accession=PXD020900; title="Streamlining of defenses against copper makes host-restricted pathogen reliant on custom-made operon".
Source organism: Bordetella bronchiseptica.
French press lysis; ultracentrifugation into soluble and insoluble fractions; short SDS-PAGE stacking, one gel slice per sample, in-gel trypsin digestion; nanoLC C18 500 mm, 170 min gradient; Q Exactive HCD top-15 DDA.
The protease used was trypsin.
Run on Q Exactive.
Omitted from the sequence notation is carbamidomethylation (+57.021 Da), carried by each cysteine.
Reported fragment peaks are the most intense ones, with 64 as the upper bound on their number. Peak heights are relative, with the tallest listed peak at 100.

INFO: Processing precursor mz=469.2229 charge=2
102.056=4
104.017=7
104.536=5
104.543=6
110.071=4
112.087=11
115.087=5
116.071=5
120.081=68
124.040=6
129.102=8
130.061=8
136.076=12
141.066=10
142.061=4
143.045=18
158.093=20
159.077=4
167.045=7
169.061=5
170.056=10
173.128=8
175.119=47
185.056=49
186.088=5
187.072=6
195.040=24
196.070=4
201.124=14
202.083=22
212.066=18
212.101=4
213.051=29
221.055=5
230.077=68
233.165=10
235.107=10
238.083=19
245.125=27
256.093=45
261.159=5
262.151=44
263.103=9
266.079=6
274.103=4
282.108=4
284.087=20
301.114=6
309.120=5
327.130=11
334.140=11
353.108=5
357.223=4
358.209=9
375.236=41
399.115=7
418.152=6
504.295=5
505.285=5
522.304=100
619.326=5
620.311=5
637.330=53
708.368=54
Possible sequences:
#1 DNADFISR - 99%
Calculated mass: 936.4301 Da | Precursor mass error: +1.2 ppm | Intensity explained: 70% | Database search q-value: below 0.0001 | Protein: Tungstate ABC transporter, tungstate-binding protein (tupA, A0ABR4RC06) | Protein positions: 137-144 | Species: Bordetella bronchiseptica | Stretches of unproven order: D1-N2
Fragment annotation:
102.056=4 none
104.017=7 none
104.536=5 none
104.543=6 none
110.071=4 none
112.087=11 immonium R-NH3
115.087=5 none
116.071=5 none
120.081=68 immonium F
124.040=6 none
129.102=8 none
130.061=8 none
136.076=12 none
141.066=10 none
142.061=4 none
143.045=18 none
158.093=20 y1-NH3
159.077=4 internal AD-CO
167.045=7 none
169.061=5 none
170.056=10 none
173.128=8 internal IS-CO
175.119=47 y1
185.056=49 none
186.088=5 internal NA
187.072=6 internal AD
195.040=24 none
196.070=4 none
201.124=14 internal IS
202.083=22 a2
212.066=18 b2-H2O
212.101=4 none
213.051=29 b2-NH3
221.055=5 none
230.077=68 b2
233.165=10 internal FI-CO
235.107=10 internal DF-CO
238.083=19 none
245.125=27 y2-NH3
256.093=45 none
261.159=5 internal FI
262.151=44 y2
263.103=9 internal DF
266.079=6 none
274.103=4 none
282.108=4 none
284.087=20 b3-NH3
301.114=6 b3
309.120=5 none
327.130=11 none
334.140=11 internal ADF
353.108=5 none
357.223=4 y3-H2O
358.209=9 y3-NH3
375.236=41 y3
399.115=7 b4-NH3
418.152=6 none
504.295=5 y4-H2O
505.285=5 none
522.304=100 y4
619.326=5 y5-H2O
620.311=5 none
637.330=53 y5
708.368=54 y6